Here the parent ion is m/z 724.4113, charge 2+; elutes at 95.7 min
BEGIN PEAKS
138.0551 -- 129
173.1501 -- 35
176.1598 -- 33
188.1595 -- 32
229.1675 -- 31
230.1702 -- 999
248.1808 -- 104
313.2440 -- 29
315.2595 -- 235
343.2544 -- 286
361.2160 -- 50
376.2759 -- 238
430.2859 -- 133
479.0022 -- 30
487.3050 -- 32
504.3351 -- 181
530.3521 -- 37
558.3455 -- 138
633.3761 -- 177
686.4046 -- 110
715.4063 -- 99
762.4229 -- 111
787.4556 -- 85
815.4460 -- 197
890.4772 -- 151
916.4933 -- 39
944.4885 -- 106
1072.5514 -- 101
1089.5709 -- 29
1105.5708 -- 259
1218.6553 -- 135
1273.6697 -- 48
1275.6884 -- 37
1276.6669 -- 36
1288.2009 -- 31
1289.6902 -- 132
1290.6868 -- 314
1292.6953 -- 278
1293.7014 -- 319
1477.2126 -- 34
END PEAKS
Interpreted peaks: y1 376.28, y2 504.34, y3 633.38, y4 762.42, y5 890.48, y7 1105.57, b1 343.25, b2 430.29, b3 558.35, b4 686.40, b5 815.45, b6 944.49, b7 1072.55, y2-NH3 487.31, a1 315.26, a3 530.35, a5 787.46, a6 916.49, p-H2O++ 715.41, cleaved tag 230.17
Candidate peptides:
* [+229.1629]-LSQQEEQK[+229.1629]: secure
PTMs: a TMT 6/10/11-plex tag on the N-terminus and a TMT 6/10/11-plex tag on K8
Elemental formula: C56[13C]8H108N14[15N]2O21
Theoretical neutral mass: 1446.8084 Da
Mass error: -0.2 ppm
Intensity explained: 67%
Cleavages seen: 7 of 7
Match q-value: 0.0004
Protein's organism: Homo sapiens
Neutral mass: 1446.808 Da
Order not shown by the fragments: none

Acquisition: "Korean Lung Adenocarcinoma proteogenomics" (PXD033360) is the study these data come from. The specimen is from Homo sapiens. Cleaved with trypsin. Measured on Q Exactive (HCD).